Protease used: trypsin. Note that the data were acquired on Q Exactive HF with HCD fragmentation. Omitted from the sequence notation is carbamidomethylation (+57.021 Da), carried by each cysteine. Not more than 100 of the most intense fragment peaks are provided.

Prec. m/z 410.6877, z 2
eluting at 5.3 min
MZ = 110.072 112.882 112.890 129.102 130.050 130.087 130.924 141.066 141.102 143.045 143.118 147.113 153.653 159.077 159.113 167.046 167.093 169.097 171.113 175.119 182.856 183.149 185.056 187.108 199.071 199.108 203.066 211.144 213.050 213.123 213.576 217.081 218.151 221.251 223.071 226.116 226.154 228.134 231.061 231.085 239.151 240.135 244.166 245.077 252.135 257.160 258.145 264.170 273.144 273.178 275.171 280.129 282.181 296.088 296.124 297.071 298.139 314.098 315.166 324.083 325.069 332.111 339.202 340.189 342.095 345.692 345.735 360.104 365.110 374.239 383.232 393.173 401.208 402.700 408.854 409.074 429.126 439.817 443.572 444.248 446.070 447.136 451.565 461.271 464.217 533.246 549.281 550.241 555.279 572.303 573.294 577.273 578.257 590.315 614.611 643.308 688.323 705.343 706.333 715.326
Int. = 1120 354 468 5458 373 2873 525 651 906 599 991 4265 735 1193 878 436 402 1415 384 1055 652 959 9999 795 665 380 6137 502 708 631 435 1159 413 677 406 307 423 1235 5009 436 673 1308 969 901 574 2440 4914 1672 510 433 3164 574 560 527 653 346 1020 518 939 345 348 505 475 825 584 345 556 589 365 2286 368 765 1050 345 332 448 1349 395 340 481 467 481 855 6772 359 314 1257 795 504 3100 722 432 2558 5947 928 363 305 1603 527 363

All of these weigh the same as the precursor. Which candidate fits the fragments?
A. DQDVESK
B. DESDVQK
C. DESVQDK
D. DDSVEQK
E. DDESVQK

E
Matched ions (b and y): 3 for A, 7 for B, 4 for C, 5 for D and 9 for E.

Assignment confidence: 99%
Fragment matches:
- y1, 147.113
- y2, 275.171
- y3, 374.239
- y4, 461.271
- y5, 590.315
- y6, 705.343
- b2, 231.061
- b3, 360.104
- b4, 447.136
- y1-H2O, 129.102
- y1-NH3, 130.087
- y2-H2O, 257.160
- y2-NH3, 258.145
- y4-NH3, 444.248
- y5-H2O, 572.303
- b2-H2O, 213.050
- b3-H2O, 342.095
- b4-H2O, 429.126
- a2, 203.066
- a3, 332.111
- internal SV-CO, 159.113
- internal SV-H2O, 169.097
- internal SV, 187.108
- internal ES-H2O, 199.071
- internal ES, 217.081
- internal VQ, 228.134
- internal DE, 245.077
- internal SVQ, 315.166